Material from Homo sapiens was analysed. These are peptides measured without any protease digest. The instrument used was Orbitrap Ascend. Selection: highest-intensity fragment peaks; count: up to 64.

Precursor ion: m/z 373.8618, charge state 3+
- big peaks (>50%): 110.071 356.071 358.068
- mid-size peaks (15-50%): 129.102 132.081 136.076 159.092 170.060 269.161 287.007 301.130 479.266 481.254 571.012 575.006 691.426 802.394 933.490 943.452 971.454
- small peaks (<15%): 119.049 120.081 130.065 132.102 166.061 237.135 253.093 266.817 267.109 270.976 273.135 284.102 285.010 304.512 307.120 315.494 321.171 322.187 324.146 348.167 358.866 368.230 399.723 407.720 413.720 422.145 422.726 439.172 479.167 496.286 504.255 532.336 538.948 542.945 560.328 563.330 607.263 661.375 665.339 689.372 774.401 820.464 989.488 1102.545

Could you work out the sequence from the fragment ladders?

A neutral mass of 1118.564 Da follows from the precursor at m/z 373.8618 with charge 3+.

The y ions, taken from the C-terminus, build up from water plus a proton (19.018):
y1 132.102: +113.084 = L/I
y2 269.161: +137.059 = H
y3 368.230: +99.069 = V
y4 496.286: +128.056 = Q
y ion 933.490: +437.204 = a stretch of undetermined residues
From the final y ion to the full peptide (MH+): 186.08 = W

Reading from the N-terminal end, the b series starts at a proton (1.007):
b2 324.146: +323.139 = a gap consistent with H + W
b3 439.172: +115.026 = D

From b 324.146, y 933.490 and the neutral mass: 137.06 = H
From b 439.172, y 496.286 and the neutral mass: 185.12 = a gap consistent with G + K

From these steps alone: WHD[185.12 Da]QVHL. L = Leu or Ile.

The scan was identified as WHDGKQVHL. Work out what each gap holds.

GK weighs 185.116, for the gap of 185.12.
The whole peptide comes to 1118.562 Da, against 1118.564 measured.

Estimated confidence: almost certain, 99%
Peaks accounted for: {"110.071": "immonium H", "132.102": "y1", "159.092": "immonium W", "269.161": "y2", "324.146": "b2", "368.230": "y3", "439.172": "b3", "479.266": "y4-NH3", "496.286": "y4", "607.263": "b5-NH3", "933.490": "y8", "971.454": "b8-NH3"}